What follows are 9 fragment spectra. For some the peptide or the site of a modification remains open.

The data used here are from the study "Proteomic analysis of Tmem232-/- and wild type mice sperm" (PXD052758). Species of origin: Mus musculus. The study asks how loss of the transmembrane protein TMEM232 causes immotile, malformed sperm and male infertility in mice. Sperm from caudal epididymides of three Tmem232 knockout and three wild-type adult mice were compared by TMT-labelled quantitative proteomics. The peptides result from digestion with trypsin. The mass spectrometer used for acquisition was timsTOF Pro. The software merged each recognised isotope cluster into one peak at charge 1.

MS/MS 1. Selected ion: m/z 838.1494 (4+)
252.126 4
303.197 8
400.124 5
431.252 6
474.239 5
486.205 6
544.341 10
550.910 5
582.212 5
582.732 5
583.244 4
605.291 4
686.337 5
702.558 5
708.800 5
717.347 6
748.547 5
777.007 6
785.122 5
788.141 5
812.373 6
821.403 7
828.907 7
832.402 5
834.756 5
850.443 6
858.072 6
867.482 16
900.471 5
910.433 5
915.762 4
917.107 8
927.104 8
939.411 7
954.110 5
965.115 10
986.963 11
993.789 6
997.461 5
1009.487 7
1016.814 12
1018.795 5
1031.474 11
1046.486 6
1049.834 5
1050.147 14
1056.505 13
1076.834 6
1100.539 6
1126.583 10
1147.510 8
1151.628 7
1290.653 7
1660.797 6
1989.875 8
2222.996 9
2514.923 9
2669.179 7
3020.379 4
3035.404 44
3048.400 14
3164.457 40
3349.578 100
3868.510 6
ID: no peptide assigned
Neutral mass: 3348.568 Da

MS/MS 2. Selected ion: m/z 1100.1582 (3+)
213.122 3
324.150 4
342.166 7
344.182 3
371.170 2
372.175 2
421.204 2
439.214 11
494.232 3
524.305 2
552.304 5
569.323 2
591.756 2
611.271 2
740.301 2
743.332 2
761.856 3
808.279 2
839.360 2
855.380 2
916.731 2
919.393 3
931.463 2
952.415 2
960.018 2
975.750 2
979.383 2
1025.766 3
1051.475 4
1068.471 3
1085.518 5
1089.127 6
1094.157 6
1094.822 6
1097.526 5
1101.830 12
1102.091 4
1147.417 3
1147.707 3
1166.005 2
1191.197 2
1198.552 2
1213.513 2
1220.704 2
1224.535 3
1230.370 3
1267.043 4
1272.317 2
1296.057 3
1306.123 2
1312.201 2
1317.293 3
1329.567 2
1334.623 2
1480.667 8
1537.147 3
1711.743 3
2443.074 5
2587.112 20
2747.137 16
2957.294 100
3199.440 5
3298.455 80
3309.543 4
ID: (+26.02)-VSEPIC(+57.02)GSNQVTYEGEC(+57.02)HLC(+57.02)SGILYEDR
Reliability: very low
Close rivals: none close
Neutral mass: 3297.453 Da
Peak identities:
213.122  b2
324.150  b3-H2O
342.166  b3
421.204  b4-H2O
439.214  b4
524.305  a5
552.304  b5
761.856  y12(2+)
919.393  y15(2+)
952.415  b9-H2O
1094.157  precursor-H2O(3+)
1213.513  y20-NH3(2+)
2443.074  y20
2587.112  y22
2747.137  y23
2957.294  y25
3298.455  precursor

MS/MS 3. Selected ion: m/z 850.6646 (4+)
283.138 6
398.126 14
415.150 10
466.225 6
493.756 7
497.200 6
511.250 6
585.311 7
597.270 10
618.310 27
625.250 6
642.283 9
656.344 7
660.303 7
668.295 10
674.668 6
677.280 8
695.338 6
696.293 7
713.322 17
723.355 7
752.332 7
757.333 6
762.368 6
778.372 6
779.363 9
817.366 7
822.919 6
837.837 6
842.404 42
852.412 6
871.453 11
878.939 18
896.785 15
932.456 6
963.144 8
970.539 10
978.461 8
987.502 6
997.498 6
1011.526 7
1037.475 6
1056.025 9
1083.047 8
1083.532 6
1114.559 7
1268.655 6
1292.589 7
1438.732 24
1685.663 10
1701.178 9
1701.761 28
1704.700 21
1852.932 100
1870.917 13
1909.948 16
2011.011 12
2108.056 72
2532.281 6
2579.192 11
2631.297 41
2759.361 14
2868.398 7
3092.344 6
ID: GNDGAVGAAGPP(+15.99)GPTGPTGPP(+15.99)GFP(+15.99)GAVGAKGEAGPQGAR
Reliability: very low
Close rivals: none close
Neutral mass: 3398.629 Da
Peak identities:
283.138  int. GPQ
398.126  b5-NH3
415.150  b5
497.200  b6-NH3
511.250  int. PTGPTG
585.311  y6
618.310  y20(3+)
625.250  b8-NH3
642.283  b8
656.344  y7
696.293  b9-NH3
713.322  b9
752.332  b10-H2O
842.404  y9
997.498  y22-NH3(2+)
1037.475  b13
1083.047  y24(2+)
1268.655  y14
1292.589  b16
1438.732  y16
1852.932  y20
1909.948  y21
2011.011  y22
2108.056  y23
2868.398  y33-H2O

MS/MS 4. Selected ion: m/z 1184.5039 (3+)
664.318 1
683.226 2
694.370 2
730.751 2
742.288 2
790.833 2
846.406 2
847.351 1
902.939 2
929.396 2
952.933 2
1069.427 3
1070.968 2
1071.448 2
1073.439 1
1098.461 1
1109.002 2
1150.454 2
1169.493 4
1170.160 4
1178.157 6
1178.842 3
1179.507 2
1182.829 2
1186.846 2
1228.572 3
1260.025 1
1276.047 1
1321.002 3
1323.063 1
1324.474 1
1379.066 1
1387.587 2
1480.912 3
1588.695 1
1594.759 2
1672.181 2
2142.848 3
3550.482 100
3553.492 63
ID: AHC(+57.02)LSEVEHDTM(+15.99)PADLPAIAADFVEDQEVC(+57.02)K with a calcium ion in place of two protons (+37.947 Da); the site is not settled
Reliability: very low
Close rivals: AHC(+57.02)LSEVEHDTMP(+15.99)ADLPAIAADFVEDQEVC(+57.02)K + a calcium ion in place of two protons (+37.947 Da) (site open) - very low
Neutral mass: 3550.490 Da
Peak identities (best match):
846.406  y15(2+)
902.939  y16(2+)
1071.448  b19(2+)
1109.002  y20-H2O(2+)
1178.842  precursor-NH3(3+)
1323.063  b24(2+)
1387.587  b25(2+)

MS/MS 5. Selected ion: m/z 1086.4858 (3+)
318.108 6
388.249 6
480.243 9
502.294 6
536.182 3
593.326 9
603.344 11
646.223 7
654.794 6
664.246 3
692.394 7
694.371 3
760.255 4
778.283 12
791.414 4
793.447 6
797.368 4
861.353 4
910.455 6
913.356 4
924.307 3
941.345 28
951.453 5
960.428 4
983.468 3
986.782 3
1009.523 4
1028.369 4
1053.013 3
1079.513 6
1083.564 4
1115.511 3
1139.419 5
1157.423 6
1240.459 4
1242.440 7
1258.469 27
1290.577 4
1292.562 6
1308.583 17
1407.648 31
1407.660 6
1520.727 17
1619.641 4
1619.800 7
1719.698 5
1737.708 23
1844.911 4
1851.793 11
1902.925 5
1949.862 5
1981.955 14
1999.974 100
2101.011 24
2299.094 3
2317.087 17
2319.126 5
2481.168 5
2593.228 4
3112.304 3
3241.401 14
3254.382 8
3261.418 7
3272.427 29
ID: DAMMSQNYSETPGPEVIVNN(+0.98)QC(+57.02)STTNLQK
Reliability: low
Close rivals: DAMMSQNYSETPGPEVIVN(+0.98)NQC(+57.02)STTNLQK - low
Neutral mass: 3256.436 Da
Peak identities (best match):
318.108  b3
388.249  y3
480.243  int. PGPEV
502.294  y4
536.182  b5
593.326  int. PGPEVI
603.344  y5
646.223  b6-H2O
654.794  y11(2+)
664.246  b6
778.283  b7
791.414  y7
913.356  a8
924.307  b8-NH3
941.345  b8
951.453  y8
1028.369  b9
1079.513  y9
1139.419  b10-H2O
1157.423  b10
1240.459  b11-H2O
1258.469  b11
1290.577  y11-H2O
1308.583  y11
1407.648  y12
1520.727  y13
1619.800  y14
1719.698  b16-H2O
1737.708  b16
1902.925  y17
1949.862  b18
1981.955  y18-H2O
1999.974  y18
2101.011  y19
2299.094  y21-H2O
2317.087  y21

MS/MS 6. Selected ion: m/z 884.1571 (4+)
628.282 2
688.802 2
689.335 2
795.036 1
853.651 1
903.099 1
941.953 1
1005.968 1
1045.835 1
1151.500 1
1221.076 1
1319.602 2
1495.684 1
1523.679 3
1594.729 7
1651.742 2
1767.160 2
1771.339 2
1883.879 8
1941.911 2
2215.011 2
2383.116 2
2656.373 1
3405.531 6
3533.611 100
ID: GAP(+15.99)GDRGEAGPP(+15.99)GPAGFAGPP(+15.99)GADGQP(+15.99)GAKGEP(+15.99)GDTGVK
Reliability: very low
Close rivals: none close
Neutral mass: 3532.599 Da
Peak identities:
688.802  b16(2+)
689.335  y7
795.036  y26(3+)
903.099  y30(3+)
941.953  y20(2+)
1005.968  y22(2+)
1151.500  b13
1319.602  b15
1495.684  a17
1523.679  b17
1594.729  b18
1651.742  b19
2215.011  y24
2383.116  y26
3405.531  y37
3533.611  precursor

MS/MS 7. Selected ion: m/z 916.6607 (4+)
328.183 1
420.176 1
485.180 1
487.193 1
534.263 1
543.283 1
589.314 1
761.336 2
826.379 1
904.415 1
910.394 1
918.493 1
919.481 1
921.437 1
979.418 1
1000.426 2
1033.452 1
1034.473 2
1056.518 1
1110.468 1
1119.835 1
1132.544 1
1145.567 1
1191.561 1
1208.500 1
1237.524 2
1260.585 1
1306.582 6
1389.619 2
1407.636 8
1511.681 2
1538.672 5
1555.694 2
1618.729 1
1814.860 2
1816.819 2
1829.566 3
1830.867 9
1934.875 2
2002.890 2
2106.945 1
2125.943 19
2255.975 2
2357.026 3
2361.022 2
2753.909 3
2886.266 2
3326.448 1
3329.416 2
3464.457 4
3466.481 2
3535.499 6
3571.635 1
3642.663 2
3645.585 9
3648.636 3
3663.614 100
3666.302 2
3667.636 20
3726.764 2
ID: KAHC(+57.02)LSEVEHDTMPADLPAIAADFVEDQEVC(+57.02)K with a potassium ion in place of a proton (+37.956 Da); the site is not settled
Reliability: low
Close rivals: none close
Neutral mass: 3662.614 Da
Peak identities:
485.180  int. HDTM
761.336  b13-NH3(2+)
826.379  b7
979.418  y17(2+)
1119.835  b30(3+)
1191.561  b10
1306.582  b11
1389.619  b12-H2O
1407.636  b12
1538.672  b13
1618.729  b14-NH3
1934.875  b17
2125.943  y19
2886.266  b26
3464.457  y30
3535.499  y31
3663.614  precursor

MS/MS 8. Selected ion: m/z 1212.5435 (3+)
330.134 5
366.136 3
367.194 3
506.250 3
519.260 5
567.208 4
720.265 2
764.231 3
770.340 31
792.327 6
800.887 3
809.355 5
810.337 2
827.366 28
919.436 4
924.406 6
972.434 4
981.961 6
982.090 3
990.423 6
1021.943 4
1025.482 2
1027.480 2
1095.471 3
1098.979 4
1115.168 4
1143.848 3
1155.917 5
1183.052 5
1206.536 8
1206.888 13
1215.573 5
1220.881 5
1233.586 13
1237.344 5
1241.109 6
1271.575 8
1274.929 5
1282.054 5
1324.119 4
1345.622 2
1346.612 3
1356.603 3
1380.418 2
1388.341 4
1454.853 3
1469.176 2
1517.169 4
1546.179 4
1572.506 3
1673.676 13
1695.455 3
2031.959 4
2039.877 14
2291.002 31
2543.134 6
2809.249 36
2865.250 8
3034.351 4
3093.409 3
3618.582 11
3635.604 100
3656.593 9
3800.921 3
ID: GSQGSQGPAGPP(+15.99)GPPGPPGPP(+15.99)GVSGGGYDFGFEGDFYR
Reliability: very low
Close rivals: none close
Neutral mass: 3634.609 Da
Peak identities:
367.194  int. PP(+15.99)GV
770.340  b9
809.355  b10-H2O
810.337  b10-NH3
827.366  b10
924.406  b11
972.434  y8-H2O
990.423  y8
1206.536  precursor-H2O(3+)
1206.888  precursor-NH3(3+)
1271.575  y25(2+)
1345.622  b16
1356.603  y27(2+)
1469.176  y30(2+)
1546.179  y32(2+)
1673.676  y15
2031.959  b24-H2O
2039.877  y19
2291.002  y22
2809.249  y28
3034.351  y31
3635.604  precursor

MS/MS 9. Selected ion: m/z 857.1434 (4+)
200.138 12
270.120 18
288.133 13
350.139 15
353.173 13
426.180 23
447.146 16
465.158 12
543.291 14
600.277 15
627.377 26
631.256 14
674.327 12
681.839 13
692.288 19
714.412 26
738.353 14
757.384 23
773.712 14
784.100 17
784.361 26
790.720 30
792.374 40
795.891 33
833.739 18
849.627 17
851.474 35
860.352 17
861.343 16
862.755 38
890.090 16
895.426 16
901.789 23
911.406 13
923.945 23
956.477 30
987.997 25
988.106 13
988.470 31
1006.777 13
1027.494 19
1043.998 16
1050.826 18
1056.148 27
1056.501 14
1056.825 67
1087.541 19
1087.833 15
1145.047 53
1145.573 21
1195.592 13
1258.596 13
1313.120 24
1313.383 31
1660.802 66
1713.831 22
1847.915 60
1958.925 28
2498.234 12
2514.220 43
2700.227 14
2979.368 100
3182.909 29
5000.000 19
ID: MEWNYDAQVNAQQ(+0.98)WADKC(+57.02)TFSHSPIELR
Reliability: low
Close rivals: MEWNYDAQVN(+0.98)AQQWADKC(+57.02)TFSHSPIELR - very low
Neutral mass: 3424.544 Da
Peak identities (best match):
543.291  y9(2+)
627.377  y5
714.412  y6
851.474  y7
923.945  y15(2+)
988.470  y16(2+)
1043.998  y17-NH3(2+)
1145.047  y19(2+)
1258.596  y21(2+)
1660.802  y14
1958.925  y16-NH3
2979.368  y25